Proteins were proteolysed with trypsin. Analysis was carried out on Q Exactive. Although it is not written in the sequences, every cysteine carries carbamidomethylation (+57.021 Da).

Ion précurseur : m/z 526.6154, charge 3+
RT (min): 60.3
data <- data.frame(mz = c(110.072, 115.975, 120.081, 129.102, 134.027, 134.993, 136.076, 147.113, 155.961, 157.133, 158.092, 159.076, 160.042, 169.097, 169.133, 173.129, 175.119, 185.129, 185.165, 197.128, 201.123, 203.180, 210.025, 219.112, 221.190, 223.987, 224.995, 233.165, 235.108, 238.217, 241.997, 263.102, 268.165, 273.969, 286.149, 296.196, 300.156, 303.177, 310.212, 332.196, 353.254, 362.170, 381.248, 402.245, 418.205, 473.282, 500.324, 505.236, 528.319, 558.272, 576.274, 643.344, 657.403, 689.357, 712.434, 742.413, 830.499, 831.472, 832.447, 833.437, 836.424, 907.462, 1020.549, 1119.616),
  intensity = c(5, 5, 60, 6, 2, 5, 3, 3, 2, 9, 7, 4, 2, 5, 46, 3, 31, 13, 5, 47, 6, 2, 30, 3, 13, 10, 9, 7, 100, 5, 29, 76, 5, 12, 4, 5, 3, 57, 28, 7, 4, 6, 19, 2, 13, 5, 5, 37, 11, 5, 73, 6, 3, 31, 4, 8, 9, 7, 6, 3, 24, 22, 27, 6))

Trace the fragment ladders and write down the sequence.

For precursor m/z 526.6154 and charge 3+: neutral mass 1576.824 Da.

Reading the y ions from the C-terminus, with water plus a proton (19.018) as the start:
y1 175.119: +156.101 = R
y 303.177: +128.058 = perhaps Q, or A + G (order unknown)
y 418.205: +115.028 = D
y 505.236: +87.031 = S
y 576.274: +71.038 = A
y 689.357: +113.083 = L/I
y 836.424: +147.067 = F
y 907.462: +71.038 = A
y 1020.549: +113.087 = L/I
y 1119.616: +99.067 = V
Delta (MH+ - last y): 458.22 = a gap, not read here

The b ions, taken from the N-terminus, build up from a proton (1.007):
b2 263.102: +262.095 = perhaps D + F, or M + M (order unknown)
b3 362.170: +99.068 = V
b 742.413: +380.243 = a gap, not read here

b 362.170 plus y 1119.616 differs from the neutral mass plus two protons by 97.05 = P

These steps get as far as [262.095 Da]VPVLAFLASD[128.058 Da]R, leaving the gaps open. Mass does not tell L from I, so L stands for either.

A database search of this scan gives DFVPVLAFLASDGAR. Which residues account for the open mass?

DF accounts for the 262.095 gap (calc. 262.095).
GA accounts for the 128.058 gap (calc. 128.059).
Peptide mass: 1576.825 Da (calculated).

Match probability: 99%
Peak identities:
120.081  Imm-F
157.133  internal LA-28
158.092  y1-17
159.076  internal AS
169.133  internal VP-28
175.119  y1
185.129  internal LA
197.128  internal VP
219.112  internal AF
235.108  a2
263.102  b2
286.149  y3-17
296.196  internal VPV
303.177  y3
310.212  internal PVL
332.196  internal LAF
362.170  b3
381.248  internal PVLA
418.205  y4
505.236  y5
528.319  internal PVLAF
576.274  y6
689.357  y7
742.413  b7
836.424  y8
907.462  y9
1020.549  y10
1119.616  y11